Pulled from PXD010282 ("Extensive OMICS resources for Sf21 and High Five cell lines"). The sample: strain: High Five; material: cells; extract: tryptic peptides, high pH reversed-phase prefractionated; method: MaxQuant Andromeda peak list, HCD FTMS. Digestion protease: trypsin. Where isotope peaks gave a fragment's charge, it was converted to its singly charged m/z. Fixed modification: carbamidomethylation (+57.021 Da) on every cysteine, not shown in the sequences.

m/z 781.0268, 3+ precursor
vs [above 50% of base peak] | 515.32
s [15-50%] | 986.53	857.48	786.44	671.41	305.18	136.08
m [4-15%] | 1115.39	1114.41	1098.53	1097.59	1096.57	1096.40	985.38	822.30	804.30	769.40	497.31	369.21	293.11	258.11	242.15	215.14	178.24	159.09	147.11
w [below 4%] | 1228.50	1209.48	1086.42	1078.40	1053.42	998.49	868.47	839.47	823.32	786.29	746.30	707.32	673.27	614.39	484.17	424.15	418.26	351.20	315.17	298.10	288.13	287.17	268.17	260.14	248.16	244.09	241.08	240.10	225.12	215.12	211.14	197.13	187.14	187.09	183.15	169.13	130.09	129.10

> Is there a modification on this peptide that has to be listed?
No, none.

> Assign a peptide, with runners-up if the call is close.
WTSDGSGMYEIQEADGVPIGTK (99%)

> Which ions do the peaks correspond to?
515.32 is y5, 857.48 is y9, 786.44 is y8, 986.53 is y10, 671.41 is y7, 305.18 is y3, 136.08 is imm. Y, 1114.41 is b10, 497.31 is y5-H2O, 804.30 is b8-H2O, 293.11 is internal-YE, 822.30 is b8, 242.15 is internal-IQ, 258.11 is internal-QE, 1096.57 is y11-H2O, 159.09 is imm. W, 985.38 is b9, 369.21 is internal-PIGT, 147.11 is y1, 769.40 is y8-NH3, 1096.40 is b10-H2O, 183.15 is internal-PI-CO, 614.39 is y6, 268.17 is internal-PIG, 129.10 is y1-H2O, 418.26 is y4, 287.17 is y3-H2O, 288.13 is b2, 260.14 is a2, 248.16 is y2, 240.10 is internal-QE-H2O, 197.13 is internal-VP, 211.14 is internal-PI, 244.09 is internal-ADG, 839.47 is y9-H2O, 673.27 is b7-H2O, 130.09 is y1-NH3, 1209.48 is b11-H2O, 1086.42 is a10, 169.13 is internal-VP-CO

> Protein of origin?
Heat shock protein 75 kDa, mitochondrial (LOC113508241, A0A7E5X1F1, Trichoplusia ni), residues 225 to 246.

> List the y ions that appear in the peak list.
y1, y2, y3, y4, y5, y6, y7, y8, y9 and y10.

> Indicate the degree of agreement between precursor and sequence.
Calculation gives m/z 781.0266, hence an error of +0.2 ppm.

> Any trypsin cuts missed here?
The peptide contains none.